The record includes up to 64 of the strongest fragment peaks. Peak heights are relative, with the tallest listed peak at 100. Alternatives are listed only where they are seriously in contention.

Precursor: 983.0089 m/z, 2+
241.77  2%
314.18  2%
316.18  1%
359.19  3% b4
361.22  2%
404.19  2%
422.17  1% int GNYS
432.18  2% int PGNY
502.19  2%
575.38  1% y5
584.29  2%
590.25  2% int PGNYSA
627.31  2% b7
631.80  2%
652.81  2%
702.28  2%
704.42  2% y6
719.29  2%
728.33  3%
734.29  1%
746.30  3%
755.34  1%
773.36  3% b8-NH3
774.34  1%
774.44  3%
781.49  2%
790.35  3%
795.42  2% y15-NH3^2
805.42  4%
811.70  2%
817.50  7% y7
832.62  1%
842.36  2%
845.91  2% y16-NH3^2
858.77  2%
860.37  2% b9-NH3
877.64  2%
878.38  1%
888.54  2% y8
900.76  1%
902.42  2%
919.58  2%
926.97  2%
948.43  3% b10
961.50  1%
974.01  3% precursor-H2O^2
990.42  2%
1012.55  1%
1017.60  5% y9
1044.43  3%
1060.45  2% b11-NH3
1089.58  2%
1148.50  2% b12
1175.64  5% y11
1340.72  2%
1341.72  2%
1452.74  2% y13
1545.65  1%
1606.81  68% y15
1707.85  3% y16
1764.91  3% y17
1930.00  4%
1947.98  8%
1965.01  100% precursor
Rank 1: LSGTPGNYSAEAIETITLK, 0.99
Modified residues: none
Elemental formula: C86H141N21O31
Calculated monoisotopic mass: 1964.0102 Da
Precursor error: -3.6 ppm
Backbone bonds with an ion: 11 of 18
Observed mass: 1964.003 Da

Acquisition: The protein sample was treated with trypsin for digestion. Acquisition was done on timsTOF Pro.